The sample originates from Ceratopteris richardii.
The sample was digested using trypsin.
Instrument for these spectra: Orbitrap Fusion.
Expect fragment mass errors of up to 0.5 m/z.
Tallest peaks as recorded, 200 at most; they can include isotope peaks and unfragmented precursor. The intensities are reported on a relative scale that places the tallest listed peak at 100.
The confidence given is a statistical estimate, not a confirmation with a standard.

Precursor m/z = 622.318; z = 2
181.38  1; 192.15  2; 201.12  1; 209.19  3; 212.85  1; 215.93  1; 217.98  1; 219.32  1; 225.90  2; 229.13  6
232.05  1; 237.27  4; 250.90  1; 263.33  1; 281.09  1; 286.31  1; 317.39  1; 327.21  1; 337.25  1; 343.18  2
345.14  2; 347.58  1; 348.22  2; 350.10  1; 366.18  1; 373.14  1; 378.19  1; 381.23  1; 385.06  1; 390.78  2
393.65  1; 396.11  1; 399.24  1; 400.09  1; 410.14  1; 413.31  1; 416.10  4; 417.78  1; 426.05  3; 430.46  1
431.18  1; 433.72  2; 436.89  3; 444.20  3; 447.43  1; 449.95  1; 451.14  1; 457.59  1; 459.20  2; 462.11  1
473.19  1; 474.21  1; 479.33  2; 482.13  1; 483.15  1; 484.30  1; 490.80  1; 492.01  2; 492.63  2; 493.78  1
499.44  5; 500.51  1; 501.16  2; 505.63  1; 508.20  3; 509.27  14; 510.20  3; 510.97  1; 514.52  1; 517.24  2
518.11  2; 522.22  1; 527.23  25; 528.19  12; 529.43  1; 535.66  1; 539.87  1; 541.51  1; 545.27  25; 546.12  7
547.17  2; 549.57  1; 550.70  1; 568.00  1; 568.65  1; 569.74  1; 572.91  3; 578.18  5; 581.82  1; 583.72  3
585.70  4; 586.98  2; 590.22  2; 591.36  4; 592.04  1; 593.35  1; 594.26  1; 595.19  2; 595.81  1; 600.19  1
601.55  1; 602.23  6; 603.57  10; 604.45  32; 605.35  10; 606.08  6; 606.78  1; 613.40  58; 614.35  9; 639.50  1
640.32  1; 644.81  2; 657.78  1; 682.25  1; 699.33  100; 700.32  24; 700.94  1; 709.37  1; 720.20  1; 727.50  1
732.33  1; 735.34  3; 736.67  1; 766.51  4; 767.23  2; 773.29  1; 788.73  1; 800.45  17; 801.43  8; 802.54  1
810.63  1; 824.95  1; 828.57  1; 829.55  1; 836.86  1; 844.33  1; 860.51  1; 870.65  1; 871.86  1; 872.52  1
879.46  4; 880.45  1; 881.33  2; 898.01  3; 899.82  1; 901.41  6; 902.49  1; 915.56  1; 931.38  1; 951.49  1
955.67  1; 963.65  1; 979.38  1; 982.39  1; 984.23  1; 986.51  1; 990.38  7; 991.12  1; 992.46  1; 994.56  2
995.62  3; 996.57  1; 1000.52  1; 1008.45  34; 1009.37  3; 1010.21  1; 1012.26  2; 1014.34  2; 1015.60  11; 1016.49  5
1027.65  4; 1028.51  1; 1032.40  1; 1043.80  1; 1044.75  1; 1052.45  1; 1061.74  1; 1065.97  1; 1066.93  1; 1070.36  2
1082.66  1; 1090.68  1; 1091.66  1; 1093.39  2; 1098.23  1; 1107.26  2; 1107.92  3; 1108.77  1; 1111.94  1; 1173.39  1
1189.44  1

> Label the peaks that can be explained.
345.14 y3, 602.23 y5, 699.33 y6, 800.45 y7, 901.41 y8, 1015.60 y9, 572.91 y10^2+, 229.13 b2, 343.18 b3, 444.20 b4, 545.27 b5, 527.23 b5-18, 995.62 b9-17, 416.10 a4, 517.24 a5, 613.40 parent-18^2+, 546.12 b5 M+1, 700.32 y6 M+1, 801.43 y7 M+1, 902.49 y8 M+1, 996.57 b9-17 M+1, 1016.49 y9 M+1

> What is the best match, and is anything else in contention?
VENTTPEQLGR
Assignment confidence: almost certain

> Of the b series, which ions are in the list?
b2, b3, b4 and b5.

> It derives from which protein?
Uncharacterized protein (KP509_01G061000, A0A8T2VDJ4), residues 371 to 381.

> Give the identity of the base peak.
m/z 699.33 is y6: the last 6 residues (PEQLGR), charge 1+.

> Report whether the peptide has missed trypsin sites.
No.